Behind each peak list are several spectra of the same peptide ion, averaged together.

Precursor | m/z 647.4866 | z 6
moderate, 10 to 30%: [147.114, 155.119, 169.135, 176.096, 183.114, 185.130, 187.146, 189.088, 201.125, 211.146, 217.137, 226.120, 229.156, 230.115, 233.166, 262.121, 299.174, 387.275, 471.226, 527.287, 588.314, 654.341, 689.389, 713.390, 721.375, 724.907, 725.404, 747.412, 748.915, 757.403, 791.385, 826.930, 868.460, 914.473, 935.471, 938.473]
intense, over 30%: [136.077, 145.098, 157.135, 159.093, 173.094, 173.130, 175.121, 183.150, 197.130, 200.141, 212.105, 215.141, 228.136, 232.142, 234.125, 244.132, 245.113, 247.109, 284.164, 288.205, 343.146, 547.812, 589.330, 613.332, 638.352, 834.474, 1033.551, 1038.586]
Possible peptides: {"Q(pyro)YITALN(deam)IIHYM(ox)HDKYSYEASLMALHDRDVIR": "fairly confident, 90%"}
PTMs: cyclisation to pyroglutamate on Q1, deamidation on N7 and oxidation on M12; Elemental formula: C174H263N45O52S2; Theoretical neutral mass: 3878.8760 Da; Explained intensity: 21%; Bonds covered: 8 of 31; From protein: Formate acetyltransferase 1 (pflB, P09373); Taxon: Escherichia coli; Order taken from the database: Q1-Y16, S17-E19, S21-L22, A24-D29
Annotation: y1 = 175.121; y2 = 288.205; y3 = 387.275; y9²⁺ = 547.812; y10²⁺ = 613.332; y12²⁺ = 713.390; y13²⁺ = 748.915; y16²⁺ = 938.473; b4-H2O = 471.226; b13-NH3²⁺ = 791.385; a2 = 247.109; imm. Y = 136.077

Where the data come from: The sample was taken from Escherichia coli. MS2 fragmentation method: HCD.